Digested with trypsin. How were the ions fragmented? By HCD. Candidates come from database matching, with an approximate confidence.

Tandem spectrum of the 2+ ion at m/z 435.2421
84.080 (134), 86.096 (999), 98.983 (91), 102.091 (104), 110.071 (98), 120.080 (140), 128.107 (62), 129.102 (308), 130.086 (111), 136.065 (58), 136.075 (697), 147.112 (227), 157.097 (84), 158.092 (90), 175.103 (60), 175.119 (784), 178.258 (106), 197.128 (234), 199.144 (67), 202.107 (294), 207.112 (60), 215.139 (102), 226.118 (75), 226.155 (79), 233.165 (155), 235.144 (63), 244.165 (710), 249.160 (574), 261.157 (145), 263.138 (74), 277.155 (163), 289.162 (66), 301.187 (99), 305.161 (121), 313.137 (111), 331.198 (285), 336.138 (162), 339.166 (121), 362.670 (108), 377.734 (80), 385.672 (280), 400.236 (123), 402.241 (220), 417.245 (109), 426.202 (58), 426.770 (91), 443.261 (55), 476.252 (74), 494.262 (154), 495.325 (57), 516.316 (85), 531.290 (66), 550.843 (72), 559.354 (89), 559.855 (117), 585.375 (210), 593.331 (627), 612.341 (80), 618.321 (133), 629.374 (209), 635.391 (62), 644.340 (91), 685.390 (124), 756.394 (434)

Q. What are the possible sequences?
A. IYVYSPK
Reliability: 99%

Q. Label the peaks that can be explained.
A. [(147.112, "y1"), (244.165, "y2"), (331.198, "y3"), (494.262, "y4"), (593.331, "y5"), (756.394, "y6"), (277.155, "b2"), (129.102, "y1-H2O"), (130.086, "y1-NH3"), (226.155, "y2-H2O"), (476.252, "y4-H2O"), (249.160, "a2"), (235.144, "internal-YV-CO"), (263.138, "internal-YV"), (426.202, "internal-YVY"), (84.080, "imm. K-NH3"), (86.096, "imm. L/I"), (136.075, "imm. Y")]